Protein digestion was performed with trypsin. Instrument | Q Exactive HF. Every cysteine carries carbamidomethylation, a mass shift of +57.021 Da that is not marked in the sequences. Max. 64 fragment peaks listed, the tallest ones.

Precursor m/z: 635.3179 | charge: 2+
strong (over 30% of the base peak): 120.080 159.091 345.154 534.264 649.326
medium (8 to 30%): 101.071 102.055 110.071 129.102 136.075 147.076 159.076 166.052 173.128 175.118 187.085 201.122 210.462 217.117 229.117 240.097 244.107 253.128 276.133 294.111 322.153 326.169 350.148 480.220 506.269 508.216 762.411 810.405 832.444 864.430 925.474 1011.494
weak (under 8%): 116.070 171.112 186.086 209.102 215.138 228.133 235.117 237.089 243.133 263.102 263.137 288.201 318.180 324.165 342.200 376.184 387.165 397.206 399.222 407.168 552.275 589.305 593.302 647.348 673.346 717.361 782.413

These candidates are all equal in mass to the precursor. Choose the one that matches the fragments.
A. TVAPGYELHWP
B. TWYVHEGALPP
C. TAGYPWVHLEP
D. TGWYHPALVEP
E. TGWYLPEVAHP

E.

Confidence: near certain, 99%
Explained peaks:
  116.070 y1
  253.128 y2
  324.165 y3
  552.275 y5
  649.326 y6
  762.411 y7
  925.474 y8
  159.076 b2
  345.154 b3
  508.216 b4
  235.117 y2-18
  534.264 y5-18
  480.220 a4
  171.112 internal-VA
  201.122 internal-EV-28
  209.102 internal-AH
  229.117 internal-EV
  244.107 internal-GW
  322.153 internal-WY-28
  326.169 internal-PEV
  350.148 internal-WY
  397.206 internal-PEVA
  407.168 internal-GWY
  102.055 E immonium
  110.071 H immonium
  136.075 Y immonium
  159.091 W immonium